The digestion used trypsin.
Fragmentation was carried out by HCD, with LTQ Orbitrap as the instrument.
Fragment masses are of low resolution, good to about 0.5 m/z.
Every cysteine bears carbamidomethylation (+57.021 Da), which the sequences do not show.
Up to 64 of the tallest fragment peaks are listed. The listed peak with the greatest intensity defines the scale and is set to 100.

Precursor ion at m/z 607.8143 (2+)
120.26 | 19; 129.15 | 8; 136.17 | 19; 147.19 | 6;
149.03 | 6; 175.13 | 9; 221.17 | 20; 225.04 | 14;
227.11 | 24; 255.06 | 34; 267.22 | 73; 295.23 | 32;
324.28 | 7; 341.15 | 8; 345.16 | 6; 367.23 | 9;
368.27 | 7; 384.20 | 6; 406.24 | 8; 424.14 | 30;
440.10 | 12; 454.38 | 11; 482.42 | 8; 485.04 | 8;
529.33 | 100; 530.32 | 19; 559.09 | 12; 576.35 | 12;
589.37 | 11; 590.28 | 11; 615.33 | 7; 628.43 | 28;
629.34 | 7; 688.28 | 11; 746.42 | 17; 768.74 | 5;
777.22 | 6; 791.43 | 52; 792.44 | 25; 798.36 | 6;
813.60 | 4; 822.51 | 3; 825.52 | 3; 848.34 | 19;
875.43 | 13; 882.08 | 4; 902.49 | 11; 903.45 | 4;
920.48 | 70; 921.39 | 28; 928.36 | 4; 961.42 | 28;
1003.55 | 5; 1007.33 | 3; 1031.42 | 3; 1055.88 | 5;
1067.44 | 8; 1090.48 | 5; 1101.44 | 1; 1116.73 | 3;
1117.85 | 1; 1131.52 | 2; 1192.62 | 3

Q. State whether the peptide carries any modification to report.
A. No, nothing to report.

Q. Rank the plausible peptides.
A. FFEYVPSGIR [very strong, 99%]

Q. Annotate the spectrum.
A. 136.17 = Imm-Y; 175.13 = y1; 267.22 = a2; 295.23 = b2; 345.16 = y3; 406.24 = b3-H2O; 424.14 = b3; 529.33 = y5; 530.32 = y5 iso1; 628.43 = y6; 629.34 = y6 iso1; 791.43 = y7; 792.44 = y7 iso1; 902.49 = y8-H2O; 920.48 = y8; 921.39 = y8 iso1; 1067.44 = y9

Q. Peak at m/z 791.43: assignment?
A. mz=791.43; ion=y7; description=the last 7 residues (YVPSGIR), charge 1+

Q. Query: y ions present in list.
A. y1, y3, y5, y6, y7, y8 and y9.

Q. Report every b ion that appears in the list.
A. b2 and b3.

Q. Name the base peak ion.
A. Peak m/z 529.33 -> y5: the last 5 residues (PSGIR), charge 1+.